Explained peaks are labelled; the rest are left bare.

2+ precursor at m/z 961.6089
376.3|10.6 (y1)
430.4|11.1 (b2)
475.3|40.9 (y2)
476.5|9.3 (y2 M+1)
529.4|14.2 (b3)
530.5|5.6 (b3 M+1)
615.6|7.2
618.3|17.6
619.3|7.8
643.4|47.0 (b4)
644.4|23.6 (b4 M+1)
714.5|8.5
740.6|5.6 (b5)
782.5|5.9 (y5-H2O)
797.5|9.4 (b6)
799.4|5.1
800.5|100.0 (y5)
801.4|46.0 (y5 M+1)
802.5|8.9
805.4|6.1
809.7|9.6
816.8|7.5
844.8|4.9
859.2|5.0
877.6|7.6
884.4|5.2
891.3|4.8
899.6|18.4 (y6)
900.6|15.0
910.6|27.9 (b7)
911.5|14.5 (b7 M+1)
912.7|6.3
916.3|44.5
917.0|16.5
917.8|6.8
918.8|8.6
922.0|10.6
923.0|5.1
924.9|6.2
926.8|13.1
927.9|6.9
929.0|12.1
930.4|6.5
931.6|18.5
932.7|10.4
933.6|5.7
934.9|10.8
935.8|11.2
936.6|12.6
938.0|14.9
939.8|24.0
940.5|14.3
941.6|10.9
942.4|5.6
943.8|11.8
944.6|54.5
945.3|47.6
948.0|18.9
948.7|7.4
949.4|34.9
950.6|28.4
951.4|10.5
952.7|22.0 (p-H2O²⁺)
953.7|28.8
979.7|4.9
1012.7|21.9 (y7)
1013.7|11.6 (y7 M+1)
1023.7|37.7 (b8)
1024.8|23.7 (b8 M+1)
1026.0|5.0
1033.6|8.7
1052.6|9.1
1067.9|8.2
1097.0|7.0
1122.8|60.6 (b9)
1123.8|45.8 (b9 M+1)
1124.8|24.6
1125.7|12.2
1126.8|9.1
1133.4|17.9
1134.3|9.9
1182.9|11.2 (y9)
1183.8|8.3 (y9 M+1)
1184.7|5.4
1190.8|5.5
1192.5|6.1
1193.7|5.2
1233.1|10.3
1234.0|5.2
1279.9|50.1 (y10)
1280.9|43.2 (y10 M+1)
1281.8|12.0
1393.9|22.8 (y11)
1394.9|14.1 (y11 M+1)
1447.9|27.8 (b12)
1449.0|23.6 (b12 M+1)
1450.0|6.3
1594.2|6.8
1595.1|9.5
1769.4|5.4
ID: [TMT6plex]-VTVNPGLLVPLDVK[TMT6plex]
Certainty: very high
Other possibilities: none
PTMs: a TMT 6/10/11-plex tag on the N-terminus and a TMT 6/10/11-plex tag on K14
Monoisotopic mass: 1921.2018 Da
Precursor error: +0.8 ppm
Intensity explained: 49%
Bonds covered: 10 of 13
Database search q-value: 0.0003
Protein match: Keratin, type II cytoskeletal 80 (KRT80, Q6KB66)
Neutral mass: 1921.203 Da

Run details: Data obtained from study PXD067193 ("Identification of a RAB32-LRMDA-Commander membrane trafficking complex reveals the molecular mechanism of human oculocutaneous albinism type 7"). The sample under study is from Homo sapiens. Conditions of this sample: material: GFP-trap pulldown from cultured cells; treatment: GFP-trap pull-down; method: TMT 10plex, high-pH fractionated, SPS-MS3, Proteome Discoverer result file. Cleavage enzyme: trypsin. Dissociation method: CID. Fragment masses are of low resolution, good to about 0.5 m/z.